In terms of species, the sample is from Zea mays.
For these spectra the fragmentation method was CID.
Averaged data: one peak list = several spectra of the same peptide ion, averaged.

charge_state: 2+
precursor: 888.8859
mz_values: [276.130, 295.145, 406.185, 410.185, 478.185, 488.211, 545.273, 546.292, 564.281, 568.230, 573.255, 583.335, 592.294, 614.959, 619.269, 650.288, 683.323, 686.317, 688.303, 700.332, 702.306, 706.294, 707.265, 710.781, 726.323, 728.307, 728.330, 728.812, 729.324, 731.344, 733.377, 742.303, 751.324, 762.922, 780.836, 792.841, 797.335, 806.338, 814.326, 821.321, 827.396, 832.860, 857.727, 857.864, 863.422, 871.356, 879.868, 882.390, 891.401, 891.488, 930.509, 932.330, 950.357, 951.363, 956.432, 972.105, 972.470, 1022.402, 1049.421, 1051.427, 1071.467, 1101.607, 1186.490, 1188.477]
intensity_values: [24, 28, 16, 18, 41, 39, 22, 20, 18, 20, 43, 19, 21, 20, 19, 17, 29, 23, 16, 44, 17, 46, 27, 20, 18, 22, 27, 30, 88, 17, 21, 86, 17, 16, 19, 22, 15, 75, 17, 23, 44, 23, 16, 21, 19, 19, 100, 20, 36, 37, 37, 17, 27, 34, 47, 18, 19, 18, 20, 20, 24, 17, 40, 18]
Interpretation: GGFDTIHVEDSMGHQF (confidence 99%)
Calculated monoisotopic mass: 1775.7573 Da | Matched intensity: 45% | Bond coverage: 10 of 15 | Order not shown by the fragments: G1-T5, G13-H14
Peak assignments:
- 488.211: y4
- 619.269: y5
- 706.294: y6
- 821.321: y7
- 950.357: y8
- 1049.421: y9
- 1186.490: y10
- 650.288: y11²⁺
- 478.185: b5
- 728.330: b7
- 827.396: b8
- 956.432: b9
- 1071.467: b10
- 742.303: b14²⁺
- 806.338: b15²⁺
- 276.130: y2-H2O
- 932.330: y8-H2O
- 573.255: b6-H2O
- 797.335: b15-H2O²⁺
- 700.332: a7
- 879.868: p-H2O²⁺